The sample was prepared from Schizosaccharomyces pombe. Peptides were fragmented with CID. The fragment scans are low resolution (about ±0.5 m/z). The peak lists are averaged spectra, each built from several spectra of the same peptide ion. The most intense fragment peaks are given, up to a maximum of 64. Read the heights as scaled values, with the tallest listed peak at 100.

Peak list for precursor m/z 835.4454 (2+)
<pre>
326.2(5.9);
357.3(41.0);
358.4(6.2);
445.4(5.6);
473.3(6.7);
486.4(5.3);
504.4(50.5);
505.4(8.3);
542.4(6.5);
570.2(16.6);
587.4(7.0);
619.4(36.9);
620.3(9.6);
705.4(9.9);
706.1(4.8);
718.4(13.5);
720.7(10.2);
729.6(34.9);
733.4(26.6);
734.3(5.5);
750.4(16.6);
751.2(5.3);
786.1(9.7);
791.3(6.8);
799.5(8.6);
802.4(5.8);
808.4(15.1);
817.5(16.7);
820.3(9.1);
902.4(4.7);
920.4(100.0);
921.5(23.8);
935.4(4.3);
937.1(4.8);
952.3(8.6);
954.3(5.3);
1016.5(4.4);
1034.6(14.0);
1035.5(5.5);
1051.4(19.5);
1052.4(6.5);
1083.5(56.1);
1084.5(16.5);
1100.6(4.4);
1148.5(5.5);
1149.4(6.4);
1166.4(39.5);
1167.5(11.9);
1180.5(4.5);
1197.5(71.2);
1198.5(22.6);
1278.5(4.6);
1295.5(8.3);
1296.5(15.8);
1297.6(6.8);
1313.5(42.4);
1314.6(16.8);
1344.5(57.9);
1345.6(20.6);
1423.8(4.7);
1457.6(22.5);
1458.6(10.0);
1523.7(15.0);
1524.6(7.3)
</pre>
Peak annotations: 326.2: b3; 357.3: y3; 358.4: y3 isotope; 445.4: a4; 473.3: b4; 486.4: y4-H2O; 504.4: y4; 505.4: y4 isotope; 542.4: y9++; 570.2: b5-NH3; 587.4: b5; 619.4: y5; 620.3: y5 isotope; 718.4: y6; 729.6: y12++; 733.4: b6-NH3; 734.3: b6-NH3 isotope; 750.4: b6; 786.1: y13++; 820.3: b7-NH3; 902.4: y8-H2O; 920.4: y8; 921.5: y8 isotope; 935.4: b8-NH3; 952.3: b8; 1051.4: b9; 1052.4: b9 isotope; 1083.5: y9; 1084.5: y9 isotope; 1148.5: b10-H2O; 1149.4: b10-NH3; 1166.4: b10; 1167.5: b10 isotope; 1180.5: y10-NH3; 1197.5: y10; 1198.5: y10 isotope; 1295.5: b11-H2O; 1296.5: b11-NH3; 1297.6: b11-NH3 isotope; 1313.5: b11; 1314.6: b11 isotope; 1344.5: y11; 1345.6: y11 isotope; 1457.6: y12; 1458.6: y12 isotope; 1523.7: b13; 1524.6: b13 isotope
Candidate: VLLFNYSDVDFPIK
Certainty: 0.99
Modifications: none; Formula: C81H120N16O22; Protein: Probable deoxyuridine 5'-triphosphate nucleotidohydrolase (SPAC644.05c, Q9P6Q5); Species: Schizosaccharomyces pombe; Residues the ladder does not order: S7-D8, P12-I13